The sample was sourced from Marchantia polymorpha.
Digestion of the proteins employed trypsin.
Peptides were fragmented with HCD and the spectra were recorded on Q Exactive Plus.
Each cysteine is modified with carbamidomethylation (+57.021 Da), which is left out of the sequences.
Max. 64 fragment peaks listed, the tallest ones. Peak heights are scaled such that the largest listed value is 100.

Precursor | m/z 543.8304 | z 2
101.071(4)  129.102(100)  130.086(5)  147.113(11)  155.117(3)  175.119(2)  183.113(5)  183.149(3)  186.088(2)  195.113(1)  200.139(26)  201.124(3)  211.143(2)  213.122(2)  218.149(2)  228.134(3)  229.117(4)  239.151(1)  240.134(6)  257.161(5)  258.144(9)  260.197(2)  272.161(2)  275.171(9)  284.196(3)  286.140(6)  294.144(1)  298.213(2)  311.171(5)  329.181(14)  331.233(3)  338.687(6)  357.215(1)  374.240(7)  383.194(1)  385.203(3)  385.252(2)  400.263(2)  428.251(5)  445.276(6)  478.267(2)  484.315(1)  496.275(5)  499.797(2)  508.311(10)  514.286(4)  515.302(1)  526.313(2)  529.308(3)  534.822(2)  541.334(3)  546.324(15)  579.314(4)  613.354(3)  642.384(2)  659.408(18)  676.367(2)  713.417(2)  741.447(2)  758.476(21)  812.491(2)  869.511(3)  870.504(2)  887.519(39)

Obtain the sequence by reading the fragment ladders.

Neutral mass 1085.646 Da (precursor m/z 543.8304, 2+).

y ladder as read from the C-terminus, with water plus a proton (19.018) as the base:
y1 147.113: +128.095 = K
y2 275.171: +128.058 = Q
y3 374.240: +99.069 = V
y4 445.276: +71.036 = A
y5 546.324: +101.048 = T
y6 659.408: +113.084 = L/I
y7 758.476: +99.068 = V
y8 887.519: +129.043 = E
Beyond the last y ion, up to the whole peptide (MH+): 199.13 = maybe A + K; order not shown

b-ion series, N-terminus onward, starting at 1.007 (a proton):
b2 200.139: +199.132 = maybe A + K; order not shown
b3 329.181: +129.042 = E
b4 428.251: +99.070 = V
b5 541.334: +113.083 = L/I
b6 642.384: +101.050 = T
b7 713.417: +71.033 = A
b8 812.491: +99.074 = V
What remains between the final b ion and the whole peptide (MH+, less water)? 256.15 = maybe K + Q; order not shown

Reading, N- to C-terminus: [199.132]EVLTAVQK (unresolved stretches are given as masses). L is written for L/I.

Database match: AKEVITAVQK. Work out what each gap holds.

Gap 199.132 -> AK (199.132)
Peptide mass: 1085.644 Da (calculated).

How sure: near certain, 99%
Labelled peaks: 101.071 -> Imm-Q; 129.102 -> y1-H2O; 130.086 -> y1-NH3; 147.113 -> y1; 183.113 -> b2-NH3; 200.139 -> b2; 201.124 -> internal-EV-CO; 228.134 -> internal-VQ; 229.117 -> internal-EV; 257.161 -> y2-H2O; 258.144 -> y2-NH3; 272.161 -> internal-TAV; 275.171 -> y2; 311.171 -> b3-H2O; 329.181 -> b3; 357.215 -> b7^2+; 374.240 -> y3; 428.251 -> b4; 445.276 -> y4; 499.797 -> y9-NH3^2+; 508.311 -> y9^2+; 534.822 -> p-H2O^2+; 541.334 -> b5; 546.324 -> y5; 642.384 -> b6; 659.408 -> y6; 713.417 -> b7; 741.447 -> y7-NH3; 758.476 -> y7; 812.491 -> b8; 869.511 -> y8-H2O; 887.519 -> y8